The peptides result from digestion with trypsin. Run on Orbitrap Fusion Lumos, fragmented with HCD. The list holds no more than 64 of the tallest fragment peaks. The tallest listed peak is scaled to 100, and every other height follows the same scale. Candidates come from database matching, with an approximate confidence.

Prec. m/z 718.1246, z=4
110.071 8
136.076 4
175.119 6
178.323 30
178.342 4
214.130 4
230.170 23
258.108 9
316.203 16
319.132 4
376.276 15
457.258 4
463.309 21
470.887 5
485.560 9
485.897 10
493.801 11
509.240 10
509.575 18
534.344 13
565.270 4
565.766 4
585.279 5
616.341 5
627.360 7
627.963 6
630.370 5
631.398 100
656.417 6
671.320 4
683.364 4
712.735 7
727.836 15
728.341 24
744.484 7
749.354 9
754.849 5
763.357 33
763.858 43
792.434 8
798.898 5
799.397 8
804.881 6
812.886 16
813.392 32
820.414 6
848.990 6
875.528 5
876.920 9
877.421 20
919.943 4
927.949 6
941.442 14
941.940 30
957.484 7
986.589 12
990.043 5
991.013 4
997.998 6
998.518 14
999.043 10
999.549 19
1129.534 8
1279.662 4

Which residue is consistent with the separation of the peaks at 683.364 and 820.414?
The residue matching the gap of 137.050 is histidine (H), residue mass 137.059.

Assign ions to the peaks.
376.276 y1 +K(+229.16); 463.309 y2 +S; 534.344 y3 +A; 631.398 y4 +P; 316.203 y4 2+; 744.484 y5 +I; 875.528 y6 +M; 214.130 b2 +GR; 683.364 b7; 820.414 b8 +H; 957.484 b9 +H; 1129.534 b11 +GD; 565.270 b11 2+; 727.836 b15 2+; 485.560 b15 3+; 763.357 b16 2+ +A; 509.240 b16 3+; 812.886 b17 2+ +V; 876.920 b18 2+ +Q; 941.442 b19 2+ +E; 627.963 b19 3+; 754.849 b16-NH3 2+; 258.108 QE internal; 110.071 imm(H); 230.170 whole tag; 485.897 b15 3+ 13C; 509.575 b16 3+ 13C; 565.766 b11 2+ 13C; 728.341 b15 2+ 13C; 763.858 b16 2+ 13C; 941.940 b19 2+ 13C

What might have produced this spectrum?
{"GRPAPGFHHGDGPGNAVQEIMIPASK(+229.16)": "99%"}

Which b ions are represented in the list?
b2, b7, b8, b9, b11, b15, b16, b17, b18 and b19.

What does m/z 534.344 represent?
That peak, m/z 534.344, is y3: the last 3 residues (ASK), charge 1+.